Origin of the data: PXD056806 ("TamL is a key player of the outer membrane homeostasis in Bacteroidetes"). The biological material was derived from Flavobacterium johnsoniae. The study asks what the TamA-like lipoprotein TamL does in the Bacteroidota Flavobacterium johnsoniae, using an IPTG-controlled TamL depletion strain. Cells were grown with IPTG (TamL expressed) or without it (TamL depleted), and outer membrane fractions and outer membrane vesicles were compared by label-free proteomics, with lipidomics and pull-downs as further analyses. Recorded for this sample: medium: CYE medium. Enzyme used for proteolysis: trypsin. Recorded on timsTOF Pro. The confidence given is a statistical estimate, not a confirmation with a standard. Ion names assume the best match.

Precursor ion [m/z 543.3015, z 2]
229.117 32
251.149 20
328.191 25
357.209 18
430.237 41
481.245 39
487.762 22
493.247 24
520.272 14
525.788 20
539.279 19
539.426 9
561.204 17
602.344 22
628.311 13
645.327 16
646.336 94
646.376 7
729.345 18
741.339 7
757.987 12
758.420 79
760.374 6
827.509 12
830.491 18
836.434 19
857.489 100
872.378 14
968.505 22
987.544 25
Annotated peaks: 430.237: y4+; 645.327: y6+ +TN; 758.420: y7+ +I; 857.489: y8+ +V; 229.117: b2+ +VE; 328.191: b3+ +V; 628.311: y6-NH3+; 968.505: y9-H2O+
Peptide candidates: {"VEVITNPSAR": "90%"}
Modifications: none
Chemical formula: C46H80N14O16
Theoretical neutral mass: 1084.5877 Da
Mass error: +0.7 ppm
Bond coverage: 4 of 9
Observed mass: 1084.588 Da
Order not fixed by the main ion series: V1-E2, T5-N6, P7-R10